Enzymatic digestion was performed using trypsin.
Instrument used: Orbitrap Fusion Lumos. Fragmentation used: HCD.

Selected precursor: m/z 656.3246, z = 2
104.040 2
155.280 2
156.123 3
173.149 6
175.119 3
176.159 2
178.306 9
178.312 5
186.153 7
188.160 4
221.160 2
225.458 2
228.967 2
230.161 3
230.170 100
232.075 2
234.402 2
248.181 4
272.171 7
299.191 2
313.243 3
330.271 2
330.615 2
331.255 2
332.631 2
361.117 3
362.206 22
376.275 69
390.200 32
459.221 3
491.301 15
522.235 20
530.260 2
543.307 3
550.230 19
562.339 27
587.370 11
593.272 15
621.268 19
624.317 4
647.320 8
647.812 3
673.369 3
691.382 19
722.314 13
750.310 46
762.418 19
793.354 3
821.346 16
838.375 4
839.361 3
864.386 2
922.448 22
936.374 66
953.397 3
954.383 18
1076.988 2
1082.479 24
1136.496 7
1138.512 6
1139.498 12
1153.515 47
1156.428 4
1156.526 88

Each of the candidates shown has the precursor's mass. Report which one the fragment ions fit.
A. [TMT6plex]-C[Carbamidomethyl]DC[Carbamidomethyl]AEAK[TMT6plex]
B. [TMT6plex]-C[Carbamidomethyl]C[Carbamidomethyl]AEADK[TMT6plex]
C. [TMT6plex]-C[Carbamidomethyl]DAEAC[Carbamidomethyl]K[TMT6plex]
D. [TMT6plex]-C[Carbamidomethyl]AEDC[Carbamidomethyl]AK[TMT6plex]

Candidate B.

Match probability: 99%
Fragment matches: intact tag at 230.170, int. C[Carbamidomethyl]A at 232.075, int. C[Carbamidomethyl]AE at 361.117, a1 at 362.206, y1 at 376.275, b1 at 390.200, y2 at 491.301, a2 at 522.235, b2 at 550.230, y3 at 562.339, a3 at 593.272, b3 at 621.268, precursor-H2O++ at 647.320, precursor-NH3++ at 647.812, y4-H2O at 673.369, y4 at 691.382, a4 at 722.314, b4 at 750.310, y5 at 762.418, a5 at 793.354, b5 at 821.346, y6 at 922.448, b6 at 936.374